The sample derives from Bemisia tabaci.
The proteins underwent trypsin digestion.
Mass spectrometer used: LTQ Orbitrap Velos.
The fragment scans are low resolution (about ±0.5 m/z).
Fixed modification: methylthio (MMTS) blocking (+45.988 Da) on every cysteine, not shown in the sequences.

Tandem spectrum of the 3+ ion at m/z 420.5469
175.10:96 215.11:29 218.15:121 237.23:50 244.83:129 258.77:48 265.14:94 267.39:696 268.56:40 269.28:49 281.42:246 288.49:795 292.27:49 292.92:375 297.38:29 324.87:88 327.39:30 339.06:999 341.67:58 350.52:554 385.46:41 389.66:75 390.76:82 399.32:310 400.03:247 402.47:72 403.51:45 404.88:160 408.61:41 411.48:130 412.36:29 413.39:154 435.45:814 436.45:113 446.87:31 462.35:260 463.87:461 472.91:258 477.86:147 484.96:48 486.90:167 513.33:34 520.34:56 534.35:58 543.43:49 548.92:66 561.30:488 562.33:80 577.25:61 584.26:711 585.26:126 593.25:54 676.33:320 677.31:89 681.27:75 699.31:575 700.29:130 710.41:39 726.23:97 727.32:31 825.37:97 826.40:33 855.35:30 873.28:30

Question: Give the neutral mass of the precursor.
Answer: 1258.619 Da, from (m/z − 1.00728) × 3.

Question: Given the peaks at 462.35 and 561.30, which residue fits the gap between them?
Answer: A difference of 98.95 is observed; it matches valine (V), residue mass 99.07.

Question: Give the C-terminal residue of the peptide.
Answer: R, arginine.

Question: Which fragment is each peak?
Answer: 175.10 y1, 288.49 y2, 435.45 y3, 218.15 y3 2+, 584.26 y4, 292.92 y4 2+, 699.31 y5, 350.52 y5 2+, 400.03 y6 2+, 484.96 y8 2+, 548.92 y9 2+, 292.27 b2, 462.35 b4, 561.30 b5, 281.42 b5 2+, 676.33 b6, 339.06 b6 2+, 825.37 b7, 413.39 b7 2+, 486.90 b8 2+, 390.76 y6-H2O 2+, 477.86 b8-H2O 2+, 436.45 y3 M+1, 562.33 b5 M+1, 585.26 y4 M+1, 677.31 b6 M+1, 700.29 y5 M+1, 826.40 b7 M+1

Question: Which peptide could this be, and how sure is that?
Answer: YKGIVDCFIR (confidence 99%)

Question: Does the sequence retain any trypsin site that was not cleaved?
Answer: After K2; 1 in total.

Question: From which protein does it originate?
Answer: ADP/ATP translocase (BEMITA_LOCUS2571, A0A9P0A2T5), residues 64 to 73; it is shared, with other genes numbering 1.

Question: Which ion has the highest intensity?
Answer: The identity of the m/z 339.06 peak is b6 2+: the first 6 residues (YKGIVD), charge 2+.